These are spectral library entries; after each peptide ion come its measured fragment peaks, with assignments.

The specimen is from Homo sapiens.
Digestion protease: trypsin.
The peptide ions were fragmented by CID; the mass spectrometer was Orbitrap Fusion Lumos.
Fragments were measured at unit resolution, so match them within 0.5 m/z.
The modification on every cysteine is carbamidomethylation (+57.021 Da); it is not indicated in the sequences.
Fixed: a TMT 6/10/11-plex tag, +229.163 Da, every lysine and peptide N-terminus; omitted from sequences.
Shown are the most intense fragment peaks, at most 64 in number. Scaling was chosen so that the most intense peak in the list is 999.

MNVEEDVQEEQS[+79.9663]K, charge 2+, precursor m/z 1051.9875
376.29 94 y1
702.21 57 y4-98
703.28 79 b4
832.25 99 b5
866.77 104
925.26 55
945.05 74
946.31 59
947.41 347 b6
953.80 303
957.65 57
959.64 133 y6-98
962.34 120
964.71 66
969.10 70
973.85 172
978.44 136
979.10 63
980.57 177
982.59 100
983.82 64
986.43 411
987.69 115
993.95 310
1009.67 64
1011.75 112
1012.38 52
1013.26 434
1014.70 68
1016.21 77
1018.08 73
1019.25 999
1020.62 59
1022.85 479
1024.88 77
1027.29 702
1028.38 89
1029.84 93
1031.38 69
1032.41 111
1033.91 159
1038.50 138
1039.75 93
1040.42 95 y6-17
1058.53 168 y7-98
1092.38 54
1129.77 61
1139.04 55
1156.57 70
1173.51 62 y8-98
1174.74 77 b8
1185.52 58
1230.60 55
1301.78 64
1302.68 53
1303.55 63 b9
1304.27 61
1317.58 67
1334.78 52
1341.08 105
1431.72 60 y10-98
1432.61 68 b10
1560.57 67 b11
1629.74 53 b12-98
Conf.: high

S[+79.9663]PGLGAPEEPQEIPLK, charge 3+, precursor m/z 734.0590
293.69 62 y3^2
355.20 64
356.19 15
376.28 47 y1
440.18 20
468.22 85
473.52 14
484.12 15
489.36 26 y2
527.46 154 y7^2
568.05 13
585.24 60
586.38 999 y3
587.31 136 y3 M+1
591.94 23 y8^2
597.39 26
600.40 16
604.17 56
636.28 15
649.28 32
653.62 15
661.39 18
664.25 41 b4
676.00 26
684.00 18
684.88 119
686.67 15
689.29 23
709.29 23
710.30 84
711.40 17
714.40 37
716.23 42
719.73 24
721.12 18
722.25 40
724.99 62
742.41 14
750.35 20
751.40 423 b12^2
758.95 33 b13-98^2
792.22 254 b6
793.79 92
795.45 14
798.82 25 b13-18^2
806.85 13
807.94 801 b13^2
823.27 81
824.30 18
838.24 17
850.95 619
851.91 22
905.29 39
929.87 14
951.34 16
1018.46 49 b8
1043.47 33
1044.40 14
1053.51 21 y7
1146.57 18 b10-98
1147.48 234 b9
1148.61 62 b9 M+1
1501.68 14 b12
1614.82 36 b13
Conf.: high